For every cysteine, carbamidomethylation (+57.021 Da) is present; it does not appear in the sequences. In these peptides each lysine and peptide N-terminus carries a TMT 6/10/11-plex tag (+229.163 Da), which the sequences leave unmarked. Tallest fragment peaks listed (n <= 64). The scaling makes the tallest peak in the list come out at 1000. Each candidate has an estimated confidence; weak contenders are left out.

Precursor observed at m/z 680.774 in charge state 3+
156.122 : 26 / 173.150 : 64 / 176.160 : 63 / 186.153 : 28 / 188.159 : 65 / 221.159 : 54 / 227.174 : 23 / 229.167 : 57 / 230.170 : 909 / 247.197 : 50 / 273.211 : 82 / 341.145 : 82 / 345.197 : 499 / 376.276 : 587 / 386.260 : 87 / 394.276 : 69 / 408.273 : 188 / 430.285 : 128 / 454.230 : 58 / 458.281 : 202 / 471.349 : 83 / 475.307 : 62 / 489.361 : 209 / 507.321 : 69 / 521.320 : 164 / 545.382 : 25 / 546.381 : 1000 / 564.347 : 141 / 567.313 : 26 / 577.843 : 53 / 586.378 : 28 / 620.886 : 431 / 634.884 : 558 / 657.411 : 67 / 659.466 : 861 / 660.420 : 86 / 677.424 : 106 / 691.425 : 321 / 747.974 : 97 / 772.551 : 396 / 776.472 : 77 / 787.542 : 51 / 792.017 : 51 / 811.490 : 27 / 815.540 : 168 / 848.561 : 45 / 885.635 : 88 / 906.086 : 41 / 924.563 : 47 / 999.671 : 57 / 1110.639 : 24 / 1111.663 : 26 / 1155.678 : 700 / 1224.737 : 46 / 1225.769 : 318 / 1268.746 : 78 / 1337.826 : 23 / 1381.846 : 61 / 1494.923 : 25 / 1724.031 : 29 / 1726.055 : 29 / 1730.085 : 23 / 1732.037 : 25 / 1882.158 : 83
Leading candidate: DIKPENLLLGLK (99%)
Mods: only the fixed ones
Molecular formula: C86[13C]12H169N18[15N]3O24
Explained intensity: 78%
Cleavages seen: 10 of 11
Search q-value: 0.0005
Precursor neutral mass: 2039.300 Da
Stretches of unproven order: P4-E5
Ions assigned:
internal LL: 227.174
cleaved tag: 230.170
internal PEN: 341.145
b1: 345.197
y1: 376.276
b3++: 408.273
a2: 430.285
internal PENL: 454.230
b2: 458.281
y2-H2O: 471.349
y2: 489.361
b5++: 521.320
y3: 546.381
internal PENLL: 567.313
b7++: 634.884
y4: 659.466
b8++: 691.425
b9++: 747.974
y5: 772.551
b10++: 776.472
a3: 787.542
y10++: 792.017
b3: 815.540
y11++: 848.561
y6: 885.635
y7: 999.671
b6: 1155.678
y9: 1225.769
b8: 1381.846
b9: 1494.923

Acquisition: The origin of the sample is Homo sapiens. For digestion, trypsin was used.